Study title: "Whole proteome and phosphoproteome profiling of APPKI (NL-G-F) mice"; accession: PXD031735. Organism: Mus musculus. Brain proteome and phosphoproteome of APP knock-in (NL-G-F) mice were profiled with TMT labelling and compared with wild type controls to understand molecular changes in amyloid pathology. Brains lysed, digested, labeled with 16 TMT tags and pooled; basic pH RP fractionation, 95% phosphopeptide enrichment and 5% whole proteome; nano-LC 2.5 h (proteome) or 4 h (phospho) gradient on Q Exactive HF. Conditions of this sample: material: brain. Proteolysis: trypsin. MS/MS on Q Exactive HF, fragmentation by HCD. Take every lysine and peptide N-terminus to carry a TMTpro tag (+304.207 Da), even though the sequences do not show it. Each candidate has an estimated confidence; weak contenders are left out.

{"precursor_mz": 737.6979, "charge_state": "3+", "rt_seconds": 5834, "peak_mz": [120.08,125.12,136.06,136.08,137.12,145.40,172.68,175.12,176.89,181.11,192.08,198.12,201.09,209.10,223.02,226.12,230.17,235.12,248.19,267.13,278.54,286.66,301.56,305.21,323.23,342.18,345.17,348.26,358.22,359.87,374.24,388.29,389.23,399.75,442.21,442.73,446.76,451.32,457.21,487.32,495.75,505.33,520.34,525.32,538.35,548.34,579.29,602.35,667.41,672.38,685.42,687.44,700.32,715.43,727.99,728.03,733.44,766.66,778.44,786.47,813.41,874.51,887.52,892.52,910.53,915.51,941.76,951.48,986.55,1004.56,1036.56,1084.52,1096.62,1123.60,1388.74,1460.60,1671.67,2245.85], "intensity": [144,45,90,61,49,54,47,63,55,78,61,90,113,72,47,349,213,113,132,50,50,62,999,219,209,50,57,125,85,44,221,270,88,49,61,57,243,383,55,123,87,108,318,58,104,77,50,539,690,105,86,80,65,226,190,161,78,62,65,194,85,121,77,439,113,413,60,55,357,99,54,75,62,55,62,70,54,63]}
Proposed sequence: S[Phospho]LDIAEAHPQFS[Phospho]K
Probability correct: 99%
Monoisotopic mass: 2210.0671 Da
Bonds covered: 5 of 12
Organism: Mus musculus
Precursor neutral mass: 2210.072 Da
Assignments:
| m/z | ion |
|---|---|
| 120.08 | Imm-F |
| 181.11 | int(AH-CO) |
| 198.12 | int(PQ-CO) |
| 201.09 | int(AE) |
| 209.10 | int(AH) |
| 226.12 | int(PQ) |
| 235.12 | int(HP) |
| 305.21 | whole tag |
| 446.76 | y(5)-H3PO4^2 |
| 451.32 | y(1) |
| 487.32 | b(2)-H3PO4 |
| 495.75 | y(5)^2 |
| 520.34 | y(2)-H3PO4 |
| 602.35 | b(3)-H3PO4 |
| 667.41 | y(3)-H3PO4 |
| 700.32 | b(3) |
| 715.43 | b(4)-H3PO4 |
| 786.47 | b(5)-H3PO4 |
| 813.41 | b(4) |
| 892.52 | y(5)-H3PO4 |
| 915.51 | b(6)-H3PO4 |
| 986.55 | b(7)-H3PO4 |
| 1084.52 | b(7) |
| 1123.60 | b(8)-H3PO4 |